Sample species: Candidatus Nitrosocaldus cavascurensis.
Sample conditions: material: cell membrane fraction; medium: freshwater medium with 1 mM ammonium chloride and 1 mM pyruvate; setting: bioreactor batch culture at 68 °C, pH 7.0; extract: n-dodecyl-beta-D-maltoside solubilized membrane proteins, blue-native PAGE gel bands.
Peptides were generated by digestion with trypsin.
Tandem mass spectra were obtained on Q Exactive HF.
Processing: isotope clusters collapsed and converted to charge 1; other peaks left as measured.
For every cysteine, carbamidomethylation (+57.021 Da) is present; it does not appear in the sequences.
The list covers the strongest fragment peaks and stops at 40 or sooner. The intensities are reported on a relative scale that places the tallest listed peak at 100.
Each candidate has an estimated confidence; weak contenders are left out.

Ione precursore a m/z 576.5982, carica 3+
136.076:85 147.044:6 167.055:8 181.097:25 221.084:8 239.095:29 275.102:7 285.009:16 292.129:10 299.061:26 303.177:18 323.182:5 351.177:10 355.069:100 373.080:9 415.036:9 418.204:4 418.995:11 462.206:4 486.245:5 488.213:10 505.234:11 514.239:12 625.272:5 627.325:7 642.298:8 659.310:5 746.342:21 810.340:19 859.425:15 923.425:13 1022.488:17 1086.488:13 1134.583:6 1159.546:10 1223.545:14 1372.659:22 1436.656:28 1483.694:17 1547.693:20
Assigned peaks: 303.177 is y3; 418.204 is y4; 810.340 is y8; 923.425 is y9; 1086.488 is y10; 1436.656 is y14; 292.129 is b2; 505.234 is b5; 642.298 is b6; 1223.545 is b11; 659.310 is y7-64; 746.342 is y8-64; 859.425 is y9-64; 1022.488 is y10-64; 1159.546 is y11-64; 1372.659 is y14-64; 1547.693 is y15-17; 275.102 is b2-17; 488.213 is b5-17; 625.272 is b6-17; 351.177 is GGVH internal; 136.076 is imm. Y
Candidate: YQGGVHYISM[Oxidation]ASDGAR
Reliability: very high
Modified residues: oxidation on M10
Monoisotopic mass: 1726.7733 Da
Precursor error: -0.3 ppm
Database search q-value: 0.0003
Protein match: Putative adhesin (NCAV_1344, A0A2K5AS86)
Location: 867-882
Observed mass: 1726.773 Da
Order not shown by the fragments: Y1-Q2, G3-V5, S9-A11, G14-R16